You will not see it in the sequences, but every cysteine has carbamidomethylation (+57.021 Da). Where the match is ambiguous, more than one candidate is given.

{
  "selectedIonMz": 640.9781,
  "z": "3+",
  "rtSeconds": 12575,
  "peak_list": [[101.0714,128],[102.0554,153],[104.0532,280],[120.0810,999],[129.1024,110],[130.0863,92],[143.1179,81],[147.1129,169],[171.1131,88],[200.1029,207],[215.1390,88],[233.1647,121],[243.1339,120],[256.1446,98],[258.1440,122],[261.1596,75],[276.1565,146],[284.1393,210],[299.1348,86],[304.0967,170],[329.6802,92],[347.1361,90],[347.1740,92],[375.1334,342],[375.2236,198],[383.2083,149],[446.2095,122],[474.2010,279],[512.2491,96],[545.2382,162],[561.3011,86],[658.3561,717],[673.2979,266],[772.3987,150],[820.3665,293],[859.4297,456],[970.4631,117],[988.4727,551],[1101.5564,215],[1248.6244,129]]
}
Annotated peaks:
| m/z | ion |
|---|---|
| 101.0714 | Q immonium |
| 102.0554 | E immonium |
| 104.0532 | M immonium |
| 120.0810 | F immonium |
| 129.1024 | y1-H2O |
| 130.0863 | y1-NH3 |
| 143.1179 | internal-AV-CO |
| 147.1129 | y1 |
| 171.1131 | internal-AV |
| 200.1029 | internal-AQ |
| 215.1390 | internal-LE-CO |
| 233.1647 | internal-FL-CO |
| 243.1339 | internal-LE |
| 256.1446 | internal-PW-CO |
| 258.1440 | y2-H2O |
| 261.1596 | internal-FL |
| 276.1565 | y2 |
| 284.1393 | internal-PW |
| 299.1348 | internal-SNP |
| 304.0967 | b3 |
| 329.6802 | y5++ |
| 347.1361 | a4 |
| 347.1740 | internal-AQF |
| 375.1334 | b4 |
| 375.2236 | y3 |
| 383.2083 | internal-PWV |
| 446.2095 | a5 |
| 474.2010 | b5 |
| 512.2491 | internal-PWVE |
| 545.2382 | b6 |
| 561.3011 | y4 |
| 658.3561 | y5 |
| 673.2979 | b7 |
| 772.3987 | y6 |
| 820.3665 | b8 |
| 859.4297 | y7 |
| 970.4631 | y8-H2O |
| 988.4727 | y8 |
| 1101.5564 | y9 |
| 1248.6244 | y10 |
Match: N(+0.98)GMAVAQFLESNPWVEK - secure, 99%
Elemental formula: C86H129N21O27S
Matched intensity: 100%
Bond coverage: 14 of 16
Species: Homo sapiens
Measured neutral mass: 1919.912 Da
Stretches of unproven order: N1-M3

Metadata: The sample was taken from Homo sapiens. Experimental condition: method: Q Exactive, LC-MS/MS. Proteolytic enzyme: trypsin. Frag. method: HCD.